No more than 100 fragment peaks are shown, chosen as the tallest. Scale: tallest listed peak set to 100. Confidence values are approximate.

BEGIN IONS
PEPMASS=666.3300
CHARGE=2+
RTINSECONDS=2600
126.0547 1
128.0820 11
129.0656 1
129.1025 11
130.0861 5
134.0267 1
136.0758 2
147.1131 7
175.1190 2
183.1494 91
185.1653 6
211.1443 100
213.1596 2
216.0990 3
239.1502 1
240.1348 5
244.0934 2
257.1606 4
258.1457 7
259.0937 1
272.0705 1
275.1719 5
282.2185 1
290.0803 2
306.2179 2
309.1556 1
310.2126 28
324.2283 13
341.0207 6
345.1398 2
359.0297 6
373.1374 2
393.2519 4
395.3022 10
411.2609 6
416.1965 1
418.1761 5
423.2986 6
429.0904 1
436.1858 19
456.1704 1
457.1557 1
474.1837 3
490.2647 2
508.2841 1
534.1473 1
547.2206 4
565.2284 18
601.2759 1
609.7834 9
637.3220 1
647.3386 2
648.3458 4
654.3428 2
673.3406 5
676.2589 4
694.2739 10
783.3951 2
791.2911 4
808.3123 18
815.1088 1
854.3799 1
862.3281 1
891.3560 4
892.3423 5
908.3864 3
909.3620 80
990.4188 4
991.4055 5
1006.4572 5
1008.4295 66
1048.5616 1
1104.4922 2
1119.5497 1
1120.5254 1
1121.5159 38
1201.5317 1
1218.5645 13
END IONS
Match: IPLVTNEEC[Carbamidomethyl]Q[Deamidated]K
Confidence: 99%
Other contenders: none
Modified residues: carbamidomethylation on C9 and deamidation on Q10; Formula: C56H94N14O21S; Calculated mass: 1330.6439 Da; Precursor error: +1.2 ppm; Explained intensity: 87%; Neutral mass: 1330.645 Da; Order not shown by the fragments: C9-Q10
Peaks accounted for:
y1-H2O 129.1025
y1-NH3 130.0861
y1 147.1131
a2 183.1494
LV-CO internal 185.1653
b2 211.1443
LV internal 213.1596
TN internal 216.0990
NE internal 244.0934
y2-H2O 258.1457
EE internal 259.0937
EC[Carbamidomethyl]-H2O internal 272.0705
EC[Carbamidomethyl] internal 290.0803
b3-H2O 306.2179
PLV internal 310.2126
b3 324.2283
TNE internal 345.1398
NEE internal 373.1374
a4 395.3022
PLVT internal 411.2609
y3-H2O 418.1761
b4 423.2986
y3 436.1858
TNEE internal 474.1837
y4-H2O 547.2206
y4 565.2284
y10-NH3++ 601.2759
y10++ 609.7834
PLVTNE internal 654.3428
y5-H2O 676.2589
y5 694.2739
y6-NH3 791.2911
y6 808.3123
y7-H2O 891.3560
y7-NH3 892.3423
y7 909.3620
y8-H2O 990.4188
y8-NH3 991.4055
y8 1008.4295
y9-NH3 1104.4922
y9 1121.5159
y10-NH3 1201.5317
y10 1218.5645

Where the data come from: Taxon: Homo sapiens. Proteins were proteolysed with trypsin. Fragmented by HCD.